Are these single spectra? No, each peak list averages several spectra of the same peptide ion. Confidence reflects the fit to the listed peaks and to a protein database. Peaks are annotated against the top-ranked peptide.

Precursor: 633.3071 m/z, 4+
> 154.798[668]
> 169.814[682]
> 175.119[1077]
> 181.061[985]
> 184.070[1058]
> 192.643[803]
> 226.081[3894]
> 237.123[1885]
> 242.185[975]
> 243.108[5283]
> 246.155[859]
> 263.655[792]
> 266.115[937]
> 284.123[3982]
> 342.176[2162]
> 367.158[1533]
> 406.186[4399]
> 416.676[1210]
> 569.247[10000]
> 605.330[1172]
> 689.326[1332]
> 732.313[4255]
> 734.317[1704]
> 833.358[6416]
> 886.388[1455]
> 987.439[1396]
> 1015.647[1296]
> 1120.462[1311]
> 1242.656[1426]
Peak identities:
175.12: y1
246.16: y2
406.19: y3
569.25: y4
732.31: y5
833.36: y6
1120.46: y9
243.11: b2
342.18: b3
1242.66: b11
886.39: y7-18
987.44: y8-18
226.08: b2-17
242.19: int. LK
284.12: int. DPA
Plausible peptides:
#1 NQVVLKVTNMDPADTATYYC[+57.0215]AR | 90%
Formula: C108H172N30O36S2
Matched intensity: 75%
Order not fixed by the main ion series: N1-Q2, V4-D11, P12-A13, D14-A16

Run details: Which fragmentation method? HCD.